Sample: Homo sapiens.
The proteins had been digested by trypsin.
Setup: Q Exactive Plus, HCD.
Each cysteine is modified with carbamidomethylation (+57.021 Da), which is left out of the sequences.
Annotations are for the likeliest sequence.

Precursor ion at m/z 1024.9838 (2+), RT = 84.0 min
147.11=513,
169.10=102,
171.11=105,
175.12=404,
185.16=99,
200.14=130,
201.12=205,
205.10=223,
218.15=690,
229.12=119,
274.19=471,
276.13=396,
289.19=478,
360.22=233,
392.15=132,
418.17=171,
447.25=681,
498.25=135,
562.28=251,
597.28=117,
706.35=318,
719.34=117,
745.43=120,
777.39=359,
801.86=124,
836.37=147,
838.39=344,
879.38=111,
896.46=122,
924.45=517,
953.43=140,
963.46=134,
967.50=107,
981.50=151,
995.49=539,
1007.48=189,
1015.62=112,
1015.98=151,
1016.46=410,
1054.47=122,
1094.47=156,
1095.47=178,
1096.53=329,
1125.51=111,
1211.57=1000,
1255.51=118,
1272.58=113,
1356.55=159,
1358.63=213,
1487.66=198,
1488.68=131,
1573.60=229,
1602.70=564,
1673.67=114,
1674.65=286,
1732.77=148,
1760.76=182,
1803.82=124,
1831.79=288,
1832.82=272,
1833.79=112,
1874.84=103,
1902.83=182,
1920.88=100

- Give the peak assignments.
  y1: 147.11
y2: 218.15
y3: 289.19
y4: 360.22
y5: 447.25
y6: 562.28
y8: 838.39
y9: 953.43
y10: 1054.47
y11: 1125.51
y12: 1272.58
b6: 706.35
b7: 777.39
b8: 924.45
b9: 995.49
b9²⁺: 498.25
b10: 1096.53
b11: 1211.57
b12: 1358.63
b13: 1487.66
b14: 1602.70
b14²⁺: 801.86
b16: 1760.76
b17: 1831.79
b18: 1902.83
y2-H2O: 200.14
y2-NH3: 201.12
y18-H2O: 1874.84
b11-H2O²⁺: 597.28
b15-H2O²⁺: 836.37
a8: 896.46
a9: 967.50
a16: 1732.77
a17: 1803.82
prec-H2O²⁺: 1015.98
prec-NH3²⁺: 1016.46
DFQ[Deamidated] internal: 392.15

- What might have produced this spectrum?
  RLYGSEAFATDFQ[Deamidated]DSAAAK [99%]

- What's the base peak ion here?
  The peak at m/z 1211.57 comes from b11, that is, the first 11 residues (RLYGSEAFATD), charge 1+.

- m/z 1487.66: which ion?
  m/z 1487.66 is assigned as b13, that is, the first 13 residues (RLYGSEAFATDFQ), charge 1+.

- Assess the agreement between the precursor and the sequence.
  We calculate m/z 1024.9816, so the error is +2.1 ppm.